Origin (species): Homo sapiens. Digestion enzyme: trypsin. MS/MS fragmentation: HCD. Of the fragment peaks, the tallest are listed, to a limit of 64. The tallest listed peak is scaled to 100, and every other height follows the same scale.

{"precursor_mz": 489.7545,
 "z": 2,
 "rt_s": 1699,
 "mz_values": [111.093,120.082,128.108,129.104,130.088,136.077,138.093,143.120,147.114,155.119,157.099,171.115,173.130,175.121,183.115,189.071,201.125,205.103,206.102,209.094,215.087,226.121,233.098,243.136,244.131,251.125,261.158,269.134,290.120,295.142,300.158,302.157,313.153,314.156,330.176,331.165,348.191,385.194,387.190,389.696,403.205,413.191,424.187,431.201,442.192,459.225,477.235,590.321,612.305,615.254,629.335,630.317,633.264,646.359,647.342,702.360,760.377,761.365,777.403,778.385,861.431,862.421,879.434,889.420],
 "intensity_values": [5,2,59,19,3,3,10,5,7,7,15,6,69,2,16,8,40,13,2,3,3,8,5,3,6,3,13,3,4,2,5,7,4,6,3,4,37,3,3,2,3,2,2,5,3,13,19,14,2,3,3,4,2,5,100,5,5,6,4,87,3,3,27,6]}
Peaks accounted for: 147.114 -> y1; 261.158 -> y2; 348.191 -> y3; 477.235 -> y4; 590.321 -> y5; 647.342 -> y6; 778.385 -> y7; 389.696 -> y7^2; 879.434 -> y8; 201.125 -> b2; 129.104 -> y1-H2O; 130.088 -> y1-NH3; 244.131 -> y2-NH3; 331.165 -> y3-NH3; 459.225 -> y4-H2O; 629.335 -> y6-H2O; 630.317 -> y6-NH3; 760.377 -> y7-H2O; 761.365 -> y7-NH3; 861.431 -> y8-H2O; 183.115 -> b2-H2O; 314.156 -> b3-H2O; 173.130 -> a2; 143.120 -> GL-CO internal; 171.115 -> GL internal; 189.071 -> MG internal; 205.103 -> TM-CO internal; 215.087 -> TM-H2O internal; 233.098 -> TM internal; 243.136 -> LQ(+0.98) internal; 290.120 -> TMG internal; 300.158 -> GLQ(+0.98) internal; 302.157 -> MGL internal; 387.190 -> GLQ(+0.98)S internal; 403.205 -> TMGL internal; 431.201 -> MGLQ(+0.98) internal
Potential peptides: {"VTMGLQ(+0.98)SNK": "secure, 99%"}
Molecular formula: C40H71N11O15S
Calculated mass: 977.4852 Da
Precursor error: +9.5 ppm
Matched intensity: 77%
Residues whose order the peaks leave open: none